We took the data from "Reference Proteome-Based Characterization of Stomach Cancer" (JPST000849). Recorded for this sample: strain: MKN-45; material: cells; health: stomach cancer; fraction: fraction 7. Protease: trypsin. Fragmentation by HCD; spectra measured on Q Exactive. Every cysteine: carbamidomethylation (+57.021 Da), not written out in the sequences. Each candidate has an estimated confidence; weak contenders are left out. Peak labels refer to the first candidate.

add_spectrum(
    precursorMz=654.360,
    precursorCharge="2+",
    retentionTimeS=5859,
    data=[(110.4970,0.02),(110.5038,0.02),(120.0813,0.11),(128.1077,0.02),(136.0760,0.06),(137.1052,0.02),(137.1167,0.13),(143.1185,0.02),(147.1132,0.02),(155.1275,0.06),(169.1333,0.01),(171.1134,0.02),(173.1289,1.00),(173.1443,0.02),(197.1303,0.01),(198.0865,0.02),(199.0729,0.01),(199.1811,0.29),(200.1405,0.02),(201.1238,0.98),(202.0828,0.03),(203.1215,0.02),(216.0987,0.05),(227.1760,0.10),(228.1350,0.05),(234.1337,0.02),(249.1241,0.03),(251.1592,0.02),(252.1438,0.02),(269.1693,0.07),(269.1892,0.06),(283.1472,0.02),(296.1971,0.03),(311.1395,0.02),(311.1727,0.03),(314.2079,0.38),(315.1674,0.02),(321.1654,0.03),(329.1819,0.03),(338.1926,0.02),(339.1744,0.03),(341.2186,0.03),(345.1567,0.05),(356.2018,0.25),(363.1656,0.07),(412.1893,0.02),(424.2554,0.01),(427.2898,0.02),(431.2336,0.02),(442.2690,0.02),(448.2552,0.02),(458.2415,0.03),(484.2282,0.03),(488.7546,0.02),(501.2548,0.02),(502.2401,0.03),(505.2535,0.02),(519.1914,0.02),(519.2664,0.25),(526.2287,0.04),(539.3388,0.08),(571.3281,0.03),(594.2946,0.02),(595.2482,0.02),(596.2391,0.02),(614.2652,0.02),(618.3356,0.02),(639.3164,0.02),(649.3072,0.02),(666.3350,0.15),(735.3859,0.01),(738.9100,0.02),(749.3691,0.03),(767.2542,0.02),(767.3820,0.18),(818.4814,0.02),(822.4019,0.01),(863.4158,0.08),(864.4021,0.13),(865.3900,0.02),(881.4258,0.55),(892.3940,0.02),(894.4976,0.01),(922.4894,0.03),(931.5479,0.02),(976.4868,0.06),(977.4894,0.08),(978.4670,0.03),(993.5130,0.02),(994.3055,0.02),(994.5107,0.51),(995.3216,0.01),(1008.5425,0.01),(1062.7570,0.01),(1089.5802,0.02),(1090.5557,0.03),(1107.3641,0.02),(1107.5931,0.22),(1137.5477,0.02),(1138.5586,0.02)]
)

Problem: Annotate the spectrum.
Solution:
y1+ +K[+8.0142]: 155.1275
y2+ +N: 269.1693
y3+ +S: 356.2018
y4+ +Y: 519.2664
y5+ +F: 666.3350
y6+ +T: 767.3820
y7+ +N: 881.4258
y8+ +I: 994.5107
y9+ +I: 1107.5931
b2+ +SL: 201.1238
b3+ +I: 314.2079
b4+ +I: 427.2898
y1-H2O+: 137.1167
y2-H2O+: 251.1592
y2-NH3+: 252.1438
y3-H2O+: 338.1926
y3-NH3+: 339.1744
y4-H2O+: 501.2548
y4-NH3+: 502.2401
y5-NH3+: 649.3072
y6-H2O+: 749.3691
y7-H2O+: 863.4158
y7-NH3+: 864.4021
y8-NH3+: 977.4894
y8-H2O++: 488.7546
y9-H2O+: 1089.5802
b3-H2O+: 296.1971
a2+: 173.1289
NT-H2O internal: 198.0865
LI-CO internal: 199.1811
IN-CO internal: 200.1405
SN internal: 202.0828
NT internal: 216.0987
LI internal: 227.1760
IN internal: 228.1350
TF internal: 249.1241
FY-CO internal: 283.1472
FY internal: 311.1395
INT-H2O internal: 311.1727
INT internal: 329.1819
IIN internal: 341.2186
NTF-H2O internal: 345.1567
NTF internal: 363.1656
TFY internal: 412.1893
IINT internal: 442.2690
NTFY internal: 526.2287
imm F: 120.0813
imm Y: 136.0760

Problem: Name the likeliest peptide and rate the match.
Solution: SLIINTFYSNK[+8.0142] [99%]

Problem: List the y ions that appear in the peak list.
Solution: y1, y2, y3, y4, y5, y6, y7, y8 and y9.

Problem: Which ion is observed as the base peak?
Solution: Identity of m/z 173.1289: a2+ - the first 2 residues (SL), charge 1+, minus CO.

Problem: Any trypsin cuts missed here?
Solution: None present.

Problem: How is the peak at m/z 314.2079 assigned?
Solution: mz=314.2079; ion=b3+; description=the first 3 residues (SLI), charge 1+